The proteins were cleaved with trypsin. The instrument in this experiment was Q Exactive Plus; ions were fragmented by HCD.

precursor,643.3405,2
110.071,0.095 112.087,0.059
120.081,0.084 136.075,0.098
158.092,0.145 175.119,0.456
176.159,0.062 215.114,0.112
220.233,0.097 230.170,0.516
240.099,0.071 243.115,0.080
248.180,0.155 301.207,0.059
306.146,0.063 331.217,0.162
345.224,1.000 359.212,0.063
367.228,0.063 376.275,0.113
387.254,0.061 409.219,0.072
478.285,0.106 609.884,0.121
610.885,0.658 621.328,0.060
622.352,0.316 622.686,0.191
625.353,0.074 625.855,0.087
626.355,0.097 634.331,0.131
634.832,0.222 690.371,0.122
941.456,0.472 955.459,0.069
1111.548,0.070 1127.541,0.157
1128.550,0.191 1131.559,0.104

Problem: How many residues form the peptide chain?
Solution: Number of residues: 9.

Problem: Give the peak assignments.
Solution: 175.119 y1+; 345.224 y3+; 955.459 y8+; 331.217 b1+; 478.285 b2+; 625.353 b3+; 941.456 b6+; 158.092 y1-NH3+; 215.114 y2-NH3+; 634.331 precursor-H2O++; 634.832 precursor-NH3++; 112.087 imm R-NH3; 120.081 imm F; 230.170 whole tag

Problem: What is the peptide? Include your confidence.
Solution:
1. [+229.1629]-TFFNSDIGR (secure)

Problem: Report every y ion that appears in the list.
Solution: y1, y3 and y8.